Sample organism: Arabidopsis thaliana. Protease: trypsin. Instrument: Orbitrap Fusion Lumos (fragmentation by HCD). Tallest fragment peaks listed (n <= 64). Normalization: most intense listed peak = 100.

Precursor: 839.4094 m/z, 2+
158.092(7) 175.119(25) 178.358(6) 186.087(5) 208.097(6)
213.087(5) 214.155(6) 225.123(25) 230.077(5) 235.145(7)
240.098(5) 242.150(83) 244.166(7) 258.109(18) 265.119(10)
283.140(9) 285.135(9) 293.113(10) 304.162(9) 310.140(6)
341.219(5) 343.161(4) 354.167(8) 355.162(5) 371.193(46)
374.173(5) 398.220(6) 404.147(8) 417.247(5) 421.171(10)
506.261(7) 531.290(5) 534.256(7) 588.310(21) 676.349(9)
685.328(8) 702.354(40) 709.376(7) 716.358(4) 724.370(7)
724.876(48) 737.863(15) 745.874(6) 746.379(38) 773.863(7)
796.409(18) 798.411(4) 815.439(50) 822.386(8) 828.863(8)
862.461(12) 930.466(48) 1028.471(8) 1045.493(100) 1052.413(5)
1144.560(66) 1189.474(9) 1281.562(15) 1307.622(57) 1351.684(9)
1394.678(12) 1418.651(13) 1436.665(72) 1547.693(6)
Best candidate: LQEYVDDINGNIER [0.99]
Modified residues: none
Molecular formula: C71H112N20O27
Monoisotopic mass: 1676.8006 Da
Error: +2.2 ppm
Matched intensity: 71%
Bond coverage: 12 of 13
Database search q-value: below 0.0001
Residues the ladder does not order: L1-Q2
Matched peaks: y1-NH3 at 158.092, y1 at 175.119, a2 at 214.155, b2-NH3 at 225.123, internal QE-H2O at 240.098, b2 at 242.150, internal QE at 258.109, internal EY-CO at 265.119, internal EY at 293.113, y2 at 304.162, internal DIN at 343.161, b3-NH3 at 354.167, b3 at 371.193, y3 at 417.247, internal QEY at 421.171, a4 at 506.261, y4 at 531.290, b4 at 534.256, y5 at 588.310, y6-NH3 at 685.328, y6 at 702.354, y13-H2O++ at 773.863, y7-NH3 at 798.411, y7 at 815.439, y8 at 930.466, y9-NH3 at 1028.471, y9 at 1045.493, y10 at 1144.560, y11 at 1307.622, y12-H2O at 1418.651, y12 at 1436.665, y13-NH3 at 1547.693